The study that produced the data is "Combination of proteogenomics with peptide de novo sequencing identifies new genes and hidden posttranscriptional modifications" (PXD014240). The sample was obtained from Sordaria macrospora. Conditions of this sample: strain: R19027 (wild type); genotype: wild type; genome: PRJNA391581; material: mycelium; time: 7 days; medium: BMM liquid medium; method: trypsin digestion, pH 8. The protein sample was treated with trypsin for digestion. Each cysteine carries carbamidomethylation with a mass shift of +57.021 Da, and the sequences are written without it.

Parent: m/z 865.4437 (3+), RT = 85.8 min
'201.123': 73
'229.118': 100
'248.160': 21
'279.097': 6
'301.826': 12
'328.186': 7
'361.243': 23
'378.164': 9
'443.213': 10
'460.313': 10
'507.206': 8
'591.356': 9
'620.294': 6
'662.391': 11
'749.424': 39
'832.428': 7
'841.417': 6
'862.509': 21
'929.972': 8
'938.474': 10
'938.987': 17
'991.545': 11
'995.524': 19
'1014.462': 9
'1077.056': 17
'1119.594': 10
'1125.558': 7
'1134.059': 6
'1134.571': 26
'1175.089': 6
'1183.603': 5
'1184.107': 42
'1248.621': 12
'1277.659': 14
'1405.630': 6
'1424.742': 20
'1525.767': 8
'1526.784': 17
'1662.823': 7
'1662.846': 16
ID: VEVDYLGGVHTFSAQEISAMVLTK (very strong)
Mods: none
Elemental formula: C116H184N28O37S
Error: -0.2 ppm
Bonds covered: 17 of 23
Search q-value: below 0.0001
Source protein: non-chaperonin molecular chaperone ATPase (SMACR_04972, A0A8S8ZGD3)
Taxon: Sordaria macrospora
Annotated peaks: 248.160 is y2+, 361.243 is y3+, 460.313 is y4+, 591.356 is y5+, 662.391 is y6+, 749.424 is y7+, 862.509 is y8+, 991.545 is y9+, 1119.594 is y10+, 1277.659 is y12+, 1424.742 is y13+, 1525.767 is y14+, 1662.846 is y15+, 938.474 is y18++, 1134.059 is y21++, 1183.603 is y22++, 229.118 is b2+, 328.186 is b3+, 443.213 is b4+, 929.972 is y18-NH3++, 1125.558 is y21-NH3++, 1175.089 is y22-NH3++, 201.123 is a2+, 279.097 is int. DY, 378.164 is int. VDY, 507.206 is int. EVDY